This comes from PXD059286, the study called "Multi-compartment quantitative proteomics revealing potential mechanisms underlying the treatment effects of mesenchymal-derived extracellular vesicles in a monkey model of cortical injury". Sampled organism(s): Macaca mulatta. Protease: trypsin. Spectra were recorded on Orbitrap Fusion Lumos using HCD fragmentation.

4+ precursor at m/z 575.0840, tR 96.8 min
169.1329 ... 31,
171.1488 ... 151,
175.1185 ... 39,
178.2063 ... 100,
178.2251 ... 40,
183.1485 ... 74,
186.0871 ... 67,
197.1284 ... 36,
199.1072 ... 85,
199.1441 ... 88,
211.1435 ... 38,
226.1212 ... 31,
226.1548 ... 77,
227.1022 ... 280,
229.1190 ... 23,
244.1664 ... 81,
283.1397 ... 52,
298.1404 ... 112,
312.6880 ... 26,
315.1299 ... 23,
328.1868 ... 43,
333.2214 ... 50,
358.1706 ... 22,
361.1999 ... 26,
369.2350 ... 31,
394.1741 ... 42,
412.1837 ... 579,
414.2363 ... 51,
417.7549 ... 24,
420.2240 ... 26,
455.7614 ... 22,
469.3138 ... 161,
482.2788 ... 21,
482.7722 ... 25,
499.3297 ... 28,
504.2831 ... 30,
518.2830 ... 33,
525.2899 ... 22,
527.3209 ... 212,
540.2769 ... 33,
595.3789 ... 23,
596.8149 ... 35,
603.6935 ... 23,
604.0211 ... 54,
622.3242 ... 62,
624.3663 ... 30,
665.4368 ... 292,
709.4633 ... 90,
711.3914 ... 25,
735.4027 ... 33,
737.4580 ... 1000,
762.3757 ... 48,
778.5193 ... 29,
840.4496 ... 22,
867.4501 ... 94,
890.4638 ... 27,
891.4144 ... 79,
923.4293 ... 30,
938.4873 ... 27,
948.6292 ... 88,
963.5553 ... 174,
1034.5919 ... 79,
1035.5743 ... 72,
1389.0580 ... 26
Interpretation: VVEPPEKDDQLVGLLPVPKPK (90%)
Modified residues: none; Elemental formula: C106H177N25O31; Monoisotopic mass: 2296.3042 Da; Intensity explained: 20%; Bond coverage: 7 of 20; Precursor neutral mass: 2296.307 Da
Fragment assignments: 171.1488 -> a2, 199.1441 -> b2, 226.1548 -> y2-H2O, 244.1664 -> y2, 328.1868 -> b3, 333.2214 -> y6(2+), 469.3138 -> y4, 504.2831 -> b5-H2O, 665.4368 -> y6, 778.5193 -> y7, 948.6292 -> y9